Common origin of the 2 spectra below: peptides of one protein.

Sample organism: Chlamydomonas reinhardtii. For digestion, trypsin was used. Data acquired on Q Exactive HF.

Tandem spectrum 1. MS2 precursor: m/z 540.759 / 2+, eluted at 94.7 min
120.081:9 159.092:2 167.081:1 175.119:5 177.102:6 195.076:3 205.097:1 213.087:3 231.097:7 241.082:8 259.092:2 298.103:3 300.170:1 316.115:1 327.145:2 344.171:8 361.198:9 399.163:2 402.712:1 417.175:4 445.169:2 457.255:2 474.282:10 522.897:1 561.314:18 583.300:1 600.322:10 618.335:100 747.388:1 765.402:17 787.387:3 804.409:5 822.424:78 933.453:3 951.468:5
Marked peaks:
175.119	y1
361.198	y2
474.282	y3
561.314	y4
618.335	y5
765.402	y6
822.424	y7
951.468	y8
259.092	b2
316.115	b3
344.171	y2-NH3
457.255	y3-NH3
600.322	y5-H2O
747.388	y6-H2O
804.409	y7-H2O
402.712	y7-H2O++
933.453	y8-H2O
241.082	b2-H2O
298.103	b3-H2O
445.169	b4-H2O
231.097	a2
177.102	int(GF-CO)
205.097	int(GF)
300.170	int(LW)
120.081	immonium F
159.092	immonium W
Candidate: EEGFGSLWR (prob. 99%)

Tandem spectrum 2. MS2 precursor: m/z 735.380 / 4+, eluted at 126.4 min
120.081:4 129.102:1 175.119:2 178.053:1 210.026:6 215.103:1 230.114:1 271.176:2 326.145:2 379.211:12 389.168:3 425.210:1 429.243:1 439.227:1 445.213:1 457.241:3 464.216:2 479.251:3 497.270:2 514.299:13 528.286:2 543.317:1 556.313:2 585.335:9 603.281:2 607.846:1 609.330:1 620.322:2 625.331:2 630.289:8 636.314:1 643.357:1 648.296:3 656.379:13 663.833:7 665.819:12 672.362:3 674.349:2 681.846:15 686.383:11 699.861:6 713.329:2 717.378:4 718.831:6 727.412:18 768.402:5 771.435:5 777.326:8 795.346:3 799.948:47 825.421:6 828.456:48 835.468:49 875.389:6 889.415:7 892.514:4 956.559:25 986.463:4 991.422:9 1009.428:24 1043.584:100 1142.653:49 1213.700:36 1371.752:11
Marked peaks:
175.119	y1
514.299	y4
585.335	y5
656.379	y6
727.412	y7
828.456	y8
956.559	y9
1043.584	y10
1142.653	y11
1213.700	y12
1371.752	y14
686.383	y14++
771.435	y16++
799.948	y17++
835.468	y18++
648.296	b5
795.346	b6
1009.428	b8
497.270	y4-NH3
630.289	b5-H2O
777.326	b6-H2O
389.168	b6-H2O++
991.422	b8-H2O
718.831	b13-H2O++
215.103	int(VD)
230.114	int(SAA)
120.081	immonium F
Candidate: EEKNFM[Oxidation]VDFLAGGLSAAVSKTAAAPIER (prob. 99%)

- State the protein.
  ADP,ATP carrier protein (ABT, P27080).

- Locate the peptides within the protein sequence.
  EEKNFMVDFLAGGLSAAVSKTAAAPIER (4-31), EEGFGSLWR (65-73).

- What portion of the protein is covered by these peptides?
  37 of 308 amino acid residues (12%).